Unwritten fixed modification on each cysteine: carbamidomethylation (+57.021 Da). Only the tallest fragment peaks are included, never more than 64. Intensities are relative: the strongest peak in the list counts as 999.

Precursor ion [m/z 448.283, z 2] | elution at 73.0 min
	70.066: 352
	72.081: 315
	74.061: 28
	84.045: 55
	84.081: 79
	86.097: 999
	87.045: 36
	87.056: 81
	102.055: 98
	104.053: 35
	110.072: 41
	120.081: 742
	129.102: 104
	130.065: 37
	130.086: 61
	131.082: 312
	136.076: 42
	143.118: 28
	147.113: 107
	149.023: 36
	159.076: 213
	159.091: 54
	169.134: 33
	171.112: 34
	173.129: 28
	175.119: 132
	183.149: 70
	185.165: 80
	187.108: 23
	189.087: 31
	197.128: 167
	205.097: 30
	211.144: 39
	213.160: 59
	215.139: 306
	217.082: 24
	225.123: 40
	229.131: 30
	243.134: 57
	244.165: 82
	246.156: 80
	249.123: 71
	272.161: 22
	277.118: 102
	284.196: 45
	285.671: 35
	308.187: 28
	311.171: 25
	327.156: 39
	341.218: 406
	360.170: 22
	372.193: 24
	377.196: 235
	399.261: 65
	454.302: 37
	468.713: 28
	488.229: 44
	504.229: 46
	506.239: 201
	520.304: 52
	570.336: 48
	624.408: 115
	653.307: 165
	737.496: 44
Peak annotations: 147.113 is y(1) | 244.165 is y(2) | 341.218 is y(3) | 454.302 is y(4) | 284.196 is y(5) 2+ | 624.408 is y(6) | 737.496 is y(7) | 159.076 is b(2) | 272.161 is b(3) | 129.102 is y(1)-H2O | 130.086 is y(1)-NH3 | 311.171 is b(4)-H2O | 131.082 is a(2) | 70.066 is P immonium | 84.081 is K-NH3 immonium | 86.097 is L/I immonium
Assignment: SALGLLPPK (prob. 0.99)
Molecular formula: C42H74N10O11
Monoisotopic mass: 894.5539 Da
Explained intensity: 42%
Bonds covered: 7 of 8
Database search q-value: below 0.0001
Protein match: (S)-3-amino-2-methylpropionate transaminase (NEMVEDRAFT_v1g227385, A7SPT6)
Position in protein: 84-92
Organism: Nematostella vectensis
Observed mass: 894.551 Da

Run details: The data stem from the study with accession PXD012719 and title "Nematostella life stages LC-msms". Organism(s): Nematostella vectensis. Proteins were proteolysed with trypsin. Instrument: Q Exactive, HCD.